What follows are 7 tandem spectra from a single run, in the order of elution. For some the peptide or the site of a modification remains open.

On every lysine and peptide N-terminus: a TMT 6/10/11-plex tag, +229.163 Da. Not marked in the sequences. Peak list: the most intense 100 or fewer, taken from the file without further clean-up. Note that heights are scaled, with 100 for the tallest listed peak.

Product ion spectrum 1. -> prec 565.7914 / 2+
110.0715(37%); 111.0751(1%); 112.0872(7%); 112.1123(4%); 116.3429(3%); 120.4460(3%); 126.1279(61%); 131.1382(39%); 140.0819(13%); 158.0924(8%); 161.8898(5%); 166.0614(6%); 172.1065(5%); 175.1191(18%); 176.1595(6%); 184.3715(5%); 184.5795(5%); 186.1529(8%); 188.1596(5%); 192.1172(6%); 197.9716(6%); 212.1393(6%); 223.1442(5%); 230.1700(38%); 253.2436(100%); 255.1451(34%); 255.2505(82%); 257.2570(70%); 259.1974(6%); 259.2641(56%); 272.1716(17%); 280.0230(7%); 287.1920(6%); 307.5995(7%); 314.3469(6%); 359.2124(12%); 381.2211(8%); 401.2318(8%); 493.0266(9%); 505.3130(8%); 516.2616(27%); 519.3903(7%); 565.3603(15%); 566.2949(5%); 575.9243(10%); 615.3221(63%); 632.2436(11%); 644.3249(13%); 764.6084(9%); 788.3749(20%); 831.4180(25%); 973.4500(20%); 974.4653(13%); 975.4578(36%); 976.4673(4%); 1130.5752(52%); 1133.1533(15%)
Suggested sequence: GNDAGSGAPR (fairly high, 95%)
Calculated monoisotopic mass: 1129.5679 Da
Precursor error: +0.3 ppm
Matched intensity: 39%
Bond coverage: 7 of 9
Species: Pisum sativum
Assignments:
  615.3221 y7
  126.1279 tag reporter
  1130.5752 precursor
  131.1382 tag reporter
  230.1700 whole tag
  255.1451 y2-NH3
  516.2616 b3
  788.3749 b7
  175.1191 y1
  272.1716 y2
  644.3249 b5
  401.2318 b2
  158.0924 y1-NH3
  112.0872 imm R-NH3
  287.1920 b1
  259.1974 a1

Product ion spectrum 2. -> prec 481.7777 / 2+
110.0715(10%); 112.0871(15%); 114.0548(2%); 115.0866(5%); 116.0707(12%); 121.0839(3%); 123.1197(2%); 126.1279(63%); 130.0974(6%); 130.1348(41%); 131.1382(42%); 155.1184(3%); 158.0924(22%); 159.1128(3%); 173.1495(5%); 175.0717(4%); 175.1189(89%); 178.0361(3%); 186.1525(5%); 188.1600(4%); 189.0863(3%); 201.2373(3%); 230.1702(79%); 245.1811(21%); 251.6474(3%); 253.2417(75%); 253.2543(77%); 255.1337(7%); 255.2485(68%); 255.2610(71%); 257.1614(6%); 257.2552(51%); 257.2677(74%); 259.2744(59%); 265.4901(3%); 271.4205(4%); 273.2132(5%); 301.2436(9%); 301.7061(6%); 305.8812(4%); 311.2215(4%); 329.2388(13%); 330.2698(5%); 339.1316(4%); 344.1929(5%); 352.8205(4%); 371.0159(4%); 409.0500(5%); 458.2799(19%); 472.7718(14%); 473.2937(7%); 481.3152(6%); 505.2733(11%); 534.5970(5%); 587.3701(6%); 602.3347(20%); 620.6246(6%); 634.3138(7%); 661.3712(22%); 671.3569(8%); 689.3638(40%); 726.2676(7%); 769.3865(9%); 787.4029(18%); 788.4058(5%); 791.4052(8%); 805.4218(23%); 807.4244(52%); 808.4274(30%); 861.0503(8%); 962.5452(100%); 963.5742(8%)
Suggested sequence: VESGSVR (medium, 70%)
Assignments:
  962.5452 precursor
  175.1189 y1
  230.1702 whole tag
  126.1279 tag reporter
  131.1382 tag reporter
  130.1348 tag reporter
  689.3638 b5
  158.0924 y1-NH3
  661.3712 a5
  602.3347 b4
  458.2799 b2
  112.0871 imm R-NH3
  472.7718 precursor-H2O^2
  329.2388 b1
  505.2733 y5
  301.2436 a1
  671.3569 b5-H2O
  634.3138 y6
  257.1614 y2-NH3
  344.1929 y3-NH3

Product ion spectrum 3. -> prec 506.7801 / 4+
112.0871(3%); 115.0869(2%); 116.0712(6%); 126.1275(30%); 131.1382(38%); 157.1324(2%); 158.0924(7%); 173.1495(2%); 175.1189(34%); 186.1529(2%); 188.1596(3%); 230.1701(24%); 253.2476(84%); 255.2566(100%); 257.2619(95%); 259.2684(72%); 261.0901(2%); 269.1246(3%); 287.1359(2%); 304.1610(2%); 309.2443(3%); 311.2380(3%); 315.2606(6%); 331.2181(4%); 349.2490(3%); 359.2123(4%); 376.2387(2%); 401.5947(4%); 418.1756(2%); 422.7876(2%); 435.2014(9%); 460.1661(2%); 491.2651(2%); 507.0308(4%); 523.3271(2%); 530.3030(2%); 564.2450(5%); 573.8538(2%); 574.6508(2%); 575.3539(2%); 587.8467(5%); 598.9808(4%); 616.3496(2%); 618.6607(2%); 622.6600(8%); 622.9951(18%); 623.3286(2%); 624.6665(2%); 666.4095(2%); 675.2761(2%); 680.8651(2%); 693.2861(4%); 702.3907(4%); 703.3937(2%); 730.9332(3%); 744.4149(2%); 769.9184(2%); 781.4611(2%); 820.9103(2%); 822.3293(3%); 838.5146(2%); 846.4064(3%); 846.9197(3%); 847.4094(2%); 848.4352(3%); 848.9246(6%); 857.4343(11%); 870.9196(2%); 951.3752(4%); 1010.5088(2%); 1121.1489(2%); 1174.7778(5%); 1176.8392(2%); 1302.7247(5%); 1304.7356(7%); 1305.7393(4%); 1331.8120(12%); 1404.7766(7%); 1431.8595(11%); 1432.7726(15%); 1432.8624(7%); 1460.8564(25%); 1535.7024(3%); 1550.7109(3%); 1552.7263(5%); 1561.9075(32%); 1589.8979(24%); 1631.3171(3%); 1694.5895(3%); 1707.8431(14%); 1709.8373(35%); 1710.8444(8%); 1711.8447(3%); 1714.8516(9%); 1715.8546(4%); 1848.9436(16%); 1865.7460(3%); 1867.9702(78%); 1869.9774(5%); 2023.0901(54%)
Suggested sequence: EKKEEEEMER (high, 99%)
Calculated monoisotopic mass: 2023.0864 Da
Precursor error: +2.4 ppm
Matched intensity: 26%
Bond coverage: 8 of 9
Species: Pisum sativum
Assignments:
  131.1382 tag reporter
  175.1189 y1
  1561.9075 a7
  126.1275 tag reporter
  1460.8564 b6
  1589.8979 b7
  230.1701 whole tag
  1331.8120 b5
  435.2014 y3
  1432.8624 a6
  158.0924 y1-NH3
  564.2450 y4
  693.2861 y5
  401.5947 b4^3
  331.2181 a1
  359.2123 b1
  951.3752 y7
  112.0871 imm R-NH3
  730.9332 b6^2
  822.3293 y6
  287.1359 y2-NH3
  675.2761 y5-H2O
  418.1756 y3-NH3
  666.4095 b5^2
  304.1610 y2

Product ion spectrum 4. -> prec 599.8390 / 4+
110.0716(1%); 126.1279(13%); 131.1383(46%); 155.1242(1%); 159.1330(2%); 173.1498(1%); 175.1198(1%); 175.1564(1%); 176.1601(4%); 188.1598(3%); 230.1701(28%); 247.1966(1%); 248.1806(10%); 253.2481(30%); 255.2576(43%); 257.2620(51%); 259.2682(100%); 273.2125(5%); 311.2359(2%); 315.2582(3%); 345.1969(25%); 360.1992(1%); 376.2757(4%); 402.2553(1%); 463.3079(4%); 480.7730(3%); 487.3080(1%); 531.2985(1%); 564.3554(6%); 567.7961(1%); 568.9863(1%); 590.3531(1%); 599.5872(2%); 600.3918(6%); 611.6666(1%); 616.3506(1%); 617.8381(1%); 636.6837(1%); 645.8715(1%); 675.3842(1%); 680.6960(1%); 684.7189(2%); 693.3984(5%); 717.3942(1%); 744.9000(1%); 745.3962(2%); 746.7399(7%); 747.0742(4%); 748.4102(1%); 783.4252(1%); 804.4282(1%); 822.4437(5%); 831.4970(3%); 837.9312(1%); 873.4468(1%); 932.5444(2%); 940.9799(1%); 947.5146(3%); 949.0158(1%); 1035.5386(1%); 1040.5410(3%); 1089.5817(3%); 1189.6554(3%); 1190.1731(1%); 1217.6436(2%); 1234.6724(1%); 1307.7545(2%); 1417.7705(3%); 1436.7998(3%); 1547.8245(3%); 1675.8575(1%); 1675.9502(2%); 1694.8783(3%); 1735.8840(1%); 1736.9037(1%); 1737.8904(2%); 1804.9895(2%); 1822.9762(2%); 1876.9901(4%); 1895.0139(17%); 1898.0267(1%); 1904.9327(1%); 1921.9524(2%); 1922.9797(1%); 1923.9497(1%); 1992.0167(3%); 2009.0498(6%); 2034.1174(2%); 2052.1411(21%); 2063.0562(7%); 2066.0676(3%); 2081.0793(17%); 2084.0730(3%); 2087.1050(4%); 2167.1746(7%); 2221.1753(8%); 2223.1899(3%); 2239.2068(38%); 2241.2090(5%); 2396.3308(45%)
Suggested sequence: KDEEEQKEMWK (fairly high, 90%)
Calculated monoisotopic mass: 2395.3229 Da
Precursor error: +1.7 ppm
Matched intensity: 25%
Bond coverage: 8 of 10
Species: Pisum sativum
Assignments:
  131.1383 tag reporter
  2396.3308 precursor
  230.1701 whole tag
  126.1279 tag reporter
  693.3984 y3
  822.4437 y4
  376.2757 y1
  831.4970 b3
  1436.7998 y7
  1547.8245 y8-H2O
  1189.6554 a6
  1694.8783 y9
  1089.5817 b5
  480.7730 b4^2
  1217.6436 b6
  1307.7545 y6
  804.4282 y4-H2O
  783.4252 y8^2
  590.3531 y5^2
  675.3842 y3-H2O
  645.8715 y6-NH3^2

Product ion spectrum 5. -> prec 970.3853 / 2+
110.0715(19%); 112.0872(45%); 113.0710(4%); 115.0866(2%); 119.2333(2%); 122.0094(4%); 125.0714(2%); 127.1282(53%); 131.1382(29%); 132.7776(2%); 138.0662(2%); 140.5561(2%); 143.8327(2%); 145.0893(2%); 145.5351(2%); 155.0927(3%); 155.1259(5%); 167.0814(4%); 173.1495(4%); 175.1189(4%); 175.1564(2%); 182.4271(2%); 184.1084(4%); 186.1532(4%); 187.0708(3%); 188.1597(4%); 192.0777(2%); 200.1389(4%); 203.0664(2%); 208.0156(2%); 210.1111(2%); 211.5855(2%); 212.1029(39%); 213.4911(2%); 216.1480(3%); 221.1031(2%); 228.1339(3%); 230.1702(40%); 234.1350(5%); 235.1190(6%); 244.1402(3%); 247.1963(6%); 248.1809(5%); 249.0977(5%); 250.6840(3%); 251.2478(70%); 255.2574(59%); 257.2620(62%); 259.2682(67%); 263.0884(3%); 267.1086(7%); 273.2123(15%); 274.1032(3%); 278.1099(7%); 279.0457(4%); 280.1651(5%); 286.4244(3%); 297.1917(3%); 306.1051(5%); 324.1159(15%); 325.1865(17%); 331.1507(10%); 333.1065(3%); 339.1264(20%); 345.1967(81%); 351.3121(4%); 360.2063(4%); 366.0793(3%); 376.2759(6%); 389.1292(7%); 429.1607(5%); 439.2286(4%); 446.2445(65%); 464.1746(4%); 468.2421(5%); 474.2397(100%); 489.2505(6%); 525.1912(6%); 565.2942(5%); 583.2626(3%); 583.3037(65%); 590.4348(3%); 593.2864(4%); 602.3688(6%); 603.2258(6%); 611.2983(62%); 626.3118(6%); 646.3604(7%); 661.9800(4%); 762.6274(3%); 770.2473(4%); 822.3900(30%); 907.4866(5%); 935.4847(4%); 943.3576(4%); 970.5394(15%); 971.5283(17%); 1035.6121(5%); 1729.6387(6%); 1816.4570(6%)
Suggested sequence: unidentified

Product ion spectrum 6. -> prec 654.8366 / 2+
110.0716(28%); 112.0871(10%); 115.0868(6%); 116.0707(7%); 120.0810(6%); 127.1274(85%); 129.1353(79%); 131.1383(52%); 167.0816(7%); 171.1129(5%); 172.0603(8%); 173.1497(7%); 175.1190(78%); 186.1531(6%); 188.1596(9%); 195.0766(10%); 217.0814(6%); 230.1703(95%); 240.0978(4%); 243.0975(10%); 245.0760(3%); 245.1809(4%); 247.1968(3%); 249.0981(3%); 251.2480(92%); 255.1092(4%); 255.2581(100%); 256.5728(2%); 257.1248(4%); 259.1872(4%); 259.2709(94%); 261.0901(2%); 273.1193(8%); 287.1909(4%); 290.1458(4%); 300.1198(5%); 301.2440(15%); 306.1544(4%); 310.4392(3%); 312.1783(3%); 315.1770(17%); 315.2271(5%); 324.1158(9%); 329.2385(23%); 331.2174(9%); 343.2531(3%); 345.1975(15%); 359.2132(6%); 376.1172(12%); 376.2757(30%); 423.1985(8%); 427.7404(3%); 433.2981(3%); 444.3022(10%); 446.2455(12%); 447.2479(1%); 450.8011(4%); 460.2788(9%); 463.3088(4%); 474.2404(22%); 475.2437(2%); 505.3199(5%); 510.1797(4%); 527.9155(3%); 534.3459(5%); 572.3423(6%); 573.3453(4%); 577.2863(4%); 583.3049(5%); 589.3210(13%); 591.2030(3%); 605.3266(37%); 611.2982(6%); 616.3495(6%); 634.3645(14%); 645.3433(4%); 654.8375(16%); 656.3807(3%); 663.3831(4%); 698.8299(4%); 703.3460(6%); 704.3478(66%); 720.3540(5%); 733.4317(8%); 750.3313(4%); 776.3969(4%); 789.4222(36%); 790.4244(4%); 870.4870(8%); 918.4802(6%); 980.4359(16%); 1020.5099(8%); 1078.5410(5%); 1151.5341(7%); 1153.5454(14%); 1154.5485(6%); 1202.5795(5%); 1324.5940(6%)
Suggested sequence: VMEDLTTDR (fairly high, 90%)
Calculated monoisotopic mass: 1307.6594 Da
Precursor error: -0.6 ppm
Matched intensity: 44%
Bond coverage: 7 of 8
Species: Pisum sativum
Assignments:
  230.1703 whole tag
  127.1274 tag reporter
  129.1353 tag reporter
  175.1190 y1
  704.3478 b4
  131.1383 tag reporter
  605.3266 y5
  329.2385 b1
  980.4359 y8
  654.8375 precursor^2
  301.2440 a1
  589.3210 b3
  376.1172 int. MED
  112.0871 imm R-NH3
  460.2788 b2
  273.1193 y2-NH3
  918.4802 b6
  720.3540 y6
  290.1458 y2

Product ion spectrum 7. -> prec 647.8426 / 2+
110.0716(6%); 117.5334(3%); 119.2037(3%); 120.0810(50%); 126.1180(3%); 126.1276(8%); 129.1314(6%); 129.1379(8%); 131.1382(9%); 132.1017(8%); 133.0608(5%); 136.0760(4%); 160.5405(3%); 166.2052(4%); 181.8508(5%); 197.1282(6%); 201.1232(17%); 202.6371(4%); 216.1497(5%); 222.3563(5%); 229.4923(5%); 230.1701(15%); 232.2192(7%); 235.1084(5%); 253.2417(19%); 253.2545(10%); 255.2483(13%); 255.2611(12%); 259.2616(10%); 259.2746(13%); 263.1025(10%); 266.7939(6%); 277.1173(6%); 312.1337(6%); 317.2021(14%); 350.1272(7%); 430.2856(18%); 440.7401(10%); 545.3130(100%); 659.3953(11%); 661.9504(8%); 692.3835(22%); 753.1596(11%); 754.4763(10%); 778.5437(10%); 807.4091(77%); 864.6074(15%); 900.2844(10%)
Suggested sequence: SIDFDQIDI (medium, 75%)
Assignments:
  545.3130 b3
  807.4091 b5
  120.0810 imm F
  692.3835 b4
  430.2856 b2
  230.1701 whole tag
  317.2021 b1
  263.1025 int. DF
  131.1382 tag reporter
  126.1276 tag reporter
  132.1017 y1
  129.1379 tag reporter
  129.1314 tag reporter
  235.1084 int. DF-CO
  126.1180 tag reporter

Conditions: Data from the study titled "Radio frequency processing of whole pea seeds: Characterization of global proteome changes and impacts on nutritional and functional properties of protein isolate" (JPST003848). The sample was taken from Lathyrus oleraceus subsp. oleraceus. For digestion, trypsin was used. The instrument was Q Exactive.